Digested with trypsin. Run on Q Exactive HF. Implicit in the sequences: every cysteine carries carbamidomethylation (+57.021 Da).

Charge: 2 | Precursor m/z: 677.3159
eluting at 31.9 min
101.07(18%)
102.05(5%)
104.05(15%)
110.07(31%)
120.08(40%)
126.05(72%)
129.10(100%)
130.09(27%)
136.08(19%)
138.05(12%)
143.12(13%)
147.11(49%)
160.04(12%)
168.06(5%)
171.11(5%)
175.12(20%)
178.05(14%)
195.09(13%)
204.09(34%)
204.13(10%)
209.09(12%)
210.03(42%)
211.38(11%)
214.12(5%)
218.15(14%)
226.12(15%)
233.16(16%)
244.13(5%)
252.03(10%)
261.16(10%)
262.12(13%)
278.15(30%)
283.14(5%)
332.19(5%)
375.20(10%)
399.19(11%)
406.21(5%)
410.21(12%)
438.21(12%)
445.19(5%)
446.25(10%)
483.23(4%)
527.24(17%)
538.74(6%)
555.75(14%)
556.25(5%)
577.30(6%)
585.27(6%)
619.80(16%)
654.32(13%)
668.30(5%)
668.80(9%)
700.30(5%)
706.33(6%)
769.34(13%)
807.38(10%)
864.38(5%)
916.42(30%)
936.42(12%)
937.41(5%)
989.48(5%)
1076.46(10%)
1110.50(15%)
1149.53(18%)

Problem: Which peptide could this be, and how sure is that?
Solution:
1. DKGHFDTFQMK | firm

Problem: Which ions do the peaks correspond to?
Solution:
* 101.07 = immonium Q
* 104.05 = immonium M
* 110.07 = immonium H
* 120.08 = immonium F
* 129.10 = y1-H2O
* 130.09 = y1-NH3
* 147.11 = y1
* 226.12 = b2-H2O
* 244.13 = b2
* 278.15 = y2
* 283.14 = b3-H2O
* 406.21 = y3
* 410.21 = a4
* 438.21 = b4
* 527.24 = y8^2+
* 538.74 = b9^2+
* 555.75 = y9^2+
* 585.27 = b5
* 619.80 = y10^2+
* 654.32 = y5
* 668.30 = precursor-H2O^2+
* 668.80 = precursor-NH3^2+
* 700.30 = b6
* 769.34 = y6
* 916.42 = y7
* 1076.46 = b9
* 1110.50 = y9

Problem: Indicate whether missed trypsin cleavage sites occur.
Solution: Cleavage did not occur after K2; the total is 1.

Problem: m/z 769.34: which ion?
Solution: The peak at m/z 769.34 is assigned to y6, which represents the last 6 residues (DTFQMK), charge 1+.

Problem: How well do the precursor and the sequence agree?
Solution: By calculation the m/z is 677.3164, which means an error of -0.8 ppm.